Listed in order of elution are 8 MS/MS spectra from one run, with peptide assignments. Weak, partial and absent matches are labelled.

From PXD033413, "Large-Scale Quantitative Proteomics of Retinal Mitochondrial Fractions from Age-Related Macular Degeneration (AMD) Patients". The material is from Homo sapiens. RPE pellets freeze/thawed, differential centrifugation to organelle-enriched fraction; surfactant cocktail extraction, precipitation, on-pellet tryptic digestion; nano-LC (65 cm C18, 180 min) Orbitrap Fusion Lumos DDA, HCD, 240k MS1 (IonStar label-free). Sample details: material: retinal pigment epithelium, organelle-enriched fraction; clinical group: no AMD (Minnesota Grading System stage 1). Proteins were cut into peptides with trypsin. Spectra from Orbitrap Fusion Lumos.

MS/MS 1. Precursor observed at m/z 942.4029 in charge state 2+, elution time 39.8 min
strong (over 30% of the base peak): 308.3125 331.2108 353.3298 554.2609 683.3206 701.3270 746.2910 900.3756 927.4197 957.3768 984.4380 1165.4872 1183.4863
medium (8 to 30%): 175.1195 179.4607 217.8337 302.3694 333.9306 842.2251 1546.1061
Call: LEHSSFPEGPGPGSGDEAN
Assignment confidence: probable, 90%
Also possible: none close
Fragment ions: 554.2609 b5, 683.3206 b6-H2O, 701.3270 b6, 746.2910 y8, 900.3756 y10, 927.4197 b8, 957.3768 y11, 984.4380 b9, 1165.4872 y13-H2O, 1183.4863 y13

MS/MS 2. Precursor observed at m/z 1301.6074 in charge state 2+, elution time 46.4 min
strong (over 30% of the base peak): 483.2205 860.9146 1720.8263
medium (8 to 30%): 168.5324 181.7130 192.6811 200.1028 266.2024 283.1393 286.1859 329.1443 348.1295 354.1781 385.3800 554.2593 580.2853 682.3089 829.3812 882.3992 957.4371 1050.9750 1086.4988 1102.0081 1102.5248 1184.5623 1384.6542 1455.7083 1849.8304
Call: AQEAPGQAEPPAAAEVQGAGNENEPR(+14.02)
Assignment confidence: outside chance, 35%
Also possible: none close
Fragment ions: 200.1028 b2, 283.1393 internal PGQ, 286.1859 y2, 329.1443 b3, 354.1781 internal APGQ, 483.2205 internal PGQAE, 554.2593 b6, 682.3089 b7, 829.3812 y7, 860.9146 y17(2+), 882.3992 b9, 957.4371 y9, 1102.0081 y22(2+), 1184.5623 y11, 1384.6542 y13, 1455.7083 y14, 1720.8263 y17

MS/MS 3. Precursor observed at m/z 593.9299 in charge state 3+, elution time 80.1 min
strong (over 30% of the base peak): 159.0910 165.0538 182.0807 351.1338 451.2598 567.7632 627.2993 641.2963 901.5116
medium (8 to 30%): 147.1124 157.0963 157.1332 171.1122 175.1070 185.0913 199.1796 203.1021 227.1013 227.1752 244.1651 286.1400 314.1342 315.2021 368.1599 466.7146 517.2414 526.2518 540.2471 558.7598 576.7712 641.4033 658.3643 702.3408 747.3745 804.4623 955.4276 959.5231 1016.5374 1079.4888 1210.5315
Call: TTEEALHASHGFMWY
Assignment confidence: probable, 90%
Also possible: none close
Fragment ions: 159.0910 immonium W, 175.1070 a2, 182.0807 y1, 185.0913 b2-H2O, 203.1021 b2, 314.1342 b3-H2O, 368.1599 y2, 558.7598 b11-H2O(2+), 567.7632 b11(2+), 627.2993 b6-H2O, 641.2963 b12(2+)

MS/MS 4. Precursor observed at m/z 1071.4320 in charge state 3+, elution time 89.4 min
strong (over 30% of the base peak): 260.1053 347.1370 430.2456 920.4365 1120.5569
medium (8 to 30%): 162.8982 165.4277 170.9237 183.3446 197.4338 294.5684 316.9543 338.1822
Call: VC(+57.02)SLQC(+57.02)NNHAC(+57.02)GWDGGDC(+57.02)SLNFNDPWK via the M+1 peak
Assignment confidence: uncertain, 60%
Also possible: none close
Fragment ions: 260.1053 b2, 347.1370 b3, 430.2456 y3, 920.4365 y7, 1120.5569 y9

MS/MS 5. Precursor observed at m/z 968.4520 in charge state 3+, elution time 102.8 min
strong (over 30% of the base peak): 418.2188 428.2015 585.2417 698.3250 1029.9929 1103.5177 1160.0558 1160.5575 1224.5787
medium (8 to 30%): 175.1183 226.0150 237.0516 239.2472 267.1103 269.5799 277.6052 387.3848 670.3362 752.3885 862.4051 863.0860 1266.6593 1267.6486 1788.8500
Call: GNFHEIFNLTENERPLAVC(+57.02)EN(+0.98)GWR
Assignment confidence: probable, 90%
Also possible: none close
Fragment ions: 175.1183 y1, 267.1103 internal HE, 418.2188 y3, 585.2417 b5, 698.3250 b6, 862.4051 y21(3+), 1029.9929 y17(2+), 1103.5177 y18(2+), 1160.0558 y19(2+), 1160.5575 y19(2+) iso1, 1224.5787 y20(2+)

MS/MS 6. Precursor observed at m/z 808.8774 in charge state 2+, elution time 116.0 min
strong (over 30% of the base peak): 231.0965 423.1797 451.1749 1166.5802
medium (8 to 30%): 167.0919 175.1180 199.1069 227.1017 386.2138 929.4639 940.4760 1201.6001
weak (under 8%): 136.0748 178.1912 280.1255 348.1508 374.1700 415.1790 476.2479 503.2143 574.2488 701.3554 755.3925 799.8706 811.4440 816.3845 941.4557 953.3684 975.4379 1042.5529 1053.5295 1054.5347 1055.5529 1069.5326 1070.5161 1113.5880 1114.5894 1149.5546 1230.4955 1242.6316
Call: C(+39.99)LGHPEEFYNLVR
Assignment confidence: favoured, 70%
Also possible: none close
Fragment ions: 136.0748 immonium Y, 175.1180 y1, 199.1069 internal PE-CO, 227.1017 internal PE, 423.1797 a4, 451.1749 b4, 503.2143 internal PEEF, 799.8706 precursor-H2O(2+), 811.4440 y6, 940.4760 y7, 953.3684 b8, 1069.5326 y8, 1149.5546 y9-NH3, 1166.5802 y9, 1230.4955 b10

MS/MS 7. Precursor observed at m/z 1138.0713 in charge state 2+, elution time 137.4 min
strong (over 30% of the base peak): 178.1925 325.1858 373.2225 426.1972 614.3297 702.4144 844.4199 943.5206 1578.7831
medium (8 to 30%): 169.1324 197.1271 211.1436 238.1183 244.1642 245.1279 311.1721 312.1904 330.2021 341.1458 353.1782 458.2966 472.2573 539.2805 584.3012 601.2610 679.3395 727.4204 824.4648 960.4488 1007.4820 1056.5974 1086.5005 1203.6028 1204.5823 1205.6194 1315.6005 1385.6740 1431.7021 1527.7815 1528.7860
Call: ASPVNDIFC(+57.02)QSLPGSPFKPLT
Assignment confidence: probable, 90%
Also possible: none close
Fragment ions: 238.1183 b3-H2O, 311.1721 internal PVN, 312.1904 y3-H2O, 330.2021 y3, 373.2225 internal PFK, 426.1972 internal PVND, 458.2966 y4, 539.2805 internal PVNDI, 614.3297 internal PGSPFK, 679.3395 b7-H2O, 702.4144 y6, 844.4199 b8, 943.5206 y9, 1056.5974 y10, 1315.6005 b12-NH3, 1431.7021 y13, 1578.7831 y14

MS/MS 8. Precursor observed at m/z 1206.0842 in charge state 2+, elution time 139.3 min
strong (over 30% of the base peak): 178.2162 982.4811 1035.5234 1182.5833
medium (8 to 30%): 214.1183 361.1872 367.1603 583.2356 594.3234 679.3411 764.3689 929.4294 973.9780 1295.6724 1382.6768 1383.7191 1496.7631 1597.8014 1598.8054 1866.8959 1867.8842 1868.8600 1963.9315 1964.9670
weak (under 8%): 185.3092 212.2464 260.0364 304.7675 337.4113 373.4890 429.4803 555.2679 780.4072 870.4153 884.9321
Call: VNFSPPGDTNSLFPGTWYLE(+14.02)R
Assignment confidence: uncertain, 60%
Also possible: VNFSPPGDTNSLFPGTWYLER(+14.02) - outside chance, 25%
Fragment ions (best match): 214.1183 b2, 361.1872 b3, 367.1603 internal PPGD, 594.3234 y4, 780.4072 y5, 973.9780 y17-NH3(2+), 982.4811 y17(2+), 1035.5234 y8, 1182.5833 y9, 1295.6724 y10, 1496.7631 y12, 1597.8014 y13, 1598.8054 y13 iso1, 1866.8959 y16, 1867.8842 y16 iso1, 1963.9315 y17